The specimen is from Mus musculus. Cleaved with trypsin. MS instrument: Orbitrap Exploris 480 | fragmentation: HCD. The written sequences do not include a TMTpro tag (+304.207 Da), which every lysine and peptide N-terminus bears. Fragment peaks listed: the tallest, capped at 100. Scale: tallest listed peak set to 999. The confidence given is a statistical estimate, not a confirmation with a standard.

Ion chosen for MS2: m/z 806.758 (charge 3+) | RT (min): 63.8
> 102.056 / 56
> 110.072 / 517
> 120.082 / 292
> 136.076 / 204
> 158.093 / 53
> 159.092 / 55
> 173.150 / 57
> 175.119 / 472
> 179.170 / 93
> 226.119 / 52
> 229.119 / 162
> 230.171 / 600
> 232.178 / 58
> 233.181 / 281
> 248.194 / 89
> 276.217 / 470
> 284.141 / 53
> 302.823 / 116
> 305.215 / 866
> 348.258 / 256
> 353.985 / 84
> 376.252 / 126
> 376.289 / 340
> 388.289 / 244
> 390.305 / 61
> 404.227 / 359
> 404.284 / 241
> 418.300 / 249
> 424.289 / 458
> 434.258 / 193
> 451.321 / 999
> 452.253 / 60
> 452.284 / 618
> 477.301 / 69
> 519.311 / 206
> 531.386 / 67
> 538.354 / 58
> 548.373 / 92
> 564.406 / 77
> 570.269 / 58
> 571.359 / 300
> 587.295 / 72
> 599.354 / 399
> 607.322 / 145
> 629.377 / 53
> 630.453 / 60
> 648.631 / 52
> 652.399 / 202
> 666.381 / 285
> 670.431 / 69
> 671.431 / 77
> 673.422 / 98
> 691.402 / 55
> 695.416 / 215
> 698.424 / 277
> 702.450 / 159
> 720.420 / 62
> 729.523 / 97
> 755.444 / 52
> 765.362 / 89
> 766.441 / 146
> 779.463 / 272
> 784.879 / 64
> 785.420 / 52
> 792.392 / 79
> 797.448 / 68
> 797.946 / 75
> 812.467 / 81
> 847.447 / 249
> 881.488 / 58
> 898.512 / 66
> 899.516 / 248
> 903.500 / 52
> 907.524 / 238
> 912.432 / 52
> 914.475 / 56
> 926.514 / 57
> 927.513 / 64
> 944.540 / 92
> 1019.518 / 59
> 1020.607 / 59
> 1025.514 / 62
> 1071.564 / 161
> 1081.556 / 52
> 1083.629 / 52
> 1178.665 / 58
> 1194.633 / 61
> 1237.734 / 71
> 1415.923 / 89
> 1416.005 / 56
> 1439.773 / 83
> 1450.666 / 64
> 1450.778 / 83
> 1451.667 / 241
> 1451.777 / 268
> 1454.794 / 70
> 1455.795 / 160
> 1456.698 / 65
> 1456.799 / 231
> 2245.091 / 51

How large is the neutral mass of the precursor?
2417.252 Da. Working: subtract the proton mass 1.00728 from the m/z, then multiply by 3.

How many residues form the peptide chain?
The peptide is 15 residues long.

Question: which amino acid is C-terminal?
Lysine (K)

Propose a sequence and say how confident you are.
  VDFLQLM(ox)M(ox)NSHNNSK (99%)

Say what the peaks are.
110.072 = immonium H; 120.082 = immonium F; 305.215 = tag ion; 376.289 = a1; 404.284 = b1; 451.321 = y1; 452.253 = y5++; 519.311 = b2; 538.354 = y2; 652.399 = y3; 666.381 = b3; 766.441 = y4; 779.463 = b4; 785.420 = parent-CH4SO+++; 903.500 = y5; 907.524 = b5; 1020.607 = b6

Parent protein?
Cytochrome P450 3A11 (Cyp3a11, Q64459), residues 269 to 283; the same sequence is also encoded elsewhere (other genes: 1).

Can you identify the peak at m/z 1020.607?
m/z 1020.607 is due to b6, that is, the first 6 residues (VDFLQL), charge 1+.